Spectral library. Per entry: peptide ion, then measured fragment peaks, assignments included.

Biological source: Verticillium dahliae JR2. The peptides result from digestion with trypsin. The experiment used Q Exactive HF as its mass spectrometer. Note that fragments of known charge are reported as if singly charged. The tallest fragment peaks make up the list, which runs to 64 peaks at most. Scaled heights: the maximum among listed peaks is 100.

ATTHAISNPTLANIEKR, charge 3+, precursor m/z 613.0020
129.102	14	?
147.112	3	?
157.133	3	?
171.113	21	PT-CO internal
175.119	19	y1+
181.097	10	PT-H2O internal
190.577	2	?
199.109	4	PT internal
209.104	4	HA internal
216.007	2	?
239.114	4	TH internal
256.130	3	b3-H2O+
286.183	3	y2-NH3+
299.168	3	LAN internal
303.214	27	y2+
336.680	3	?
341.220	5	?
356.069	3	?
411.200	9	b4+
432.256	9	y3+
454.239	4	a5+
482.236	22	b5+
488.747	3	b10-H2O++
545.340	13	y4+
595.321	22	b6+
659.385	42	y5+
664.347	9	b7-H2O+
682.350	4	b7+
713.388	10	y6-NH3+
730.422	100	y6+
761.360	3	?
778.377	32	b8-H2O+
796.394	46	b8+
826.481	3	y7-NH3+
843.504	79	y7+
944.548	24	y8+
976.479	8	b10-H2O+
1041.604	11	y9+
1346.684	11	?
How sure: 99%

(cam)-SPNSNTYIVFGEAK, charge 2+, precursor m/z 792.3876
117.066	18	a1+
120.081	17	F immonium
129.103	32	y1-H2O+
130.087	14	y1-NH3+
136.076	21	Y immonium
147.113	25	y1+
167.081	6	?
169.097	29	?
175.119	6	?
187.071	5	GE internal
196.109	12	?
197.093	14	?
199.181	12	?
200.139	7	y2-H2O+
202.082	6	NS internal
212.103	26	PN internal
214.119	20	a2+
218.150	50	y2+
222.289	5	?
223.108	14	?
224.104	21	b2-H2O+
225.087	18	?
237.124	14	TY-CO internal
242.113	19	b2+
265.118	6	TY internal
299.136	13	PNS internal
311.135	6	?
334.140	12	FGE internal
339.130	16	b3-NH3+
351.133	5	?
356.157	5	b3+
398.163	5	?
404.215	64	y4+
443.187	7	b4+
539.219	5	b5-H2O+
551.285	100	y5+
557.230	8	b5+
613.260	5	?
640.266	16	b6-H2O+
650.352	77	y6+
658.278	15	b6+
720.359	15	y13++
763.438	47	y7+
773.365	6	?
786.423	5	?
803.328	7	b7-H2O+
821.352	9	b7+
919.454	5	?
926.503	48	y8+
927.494	15	?
934.424	13	b8+
1027.545	33	y9+
1028.533	7	?
1078.514	5	?
1124.539	5	?
1141.581	29	y10+
1164.617	8	?
1164.637	9	?
1228.617	45	y11+
1325.630	13	y12-NH3+
1342.680	30	y12+
1343.657	16	?
1421.695	11	y13-H2O+
1439.703	7	y13+
How sure: 85%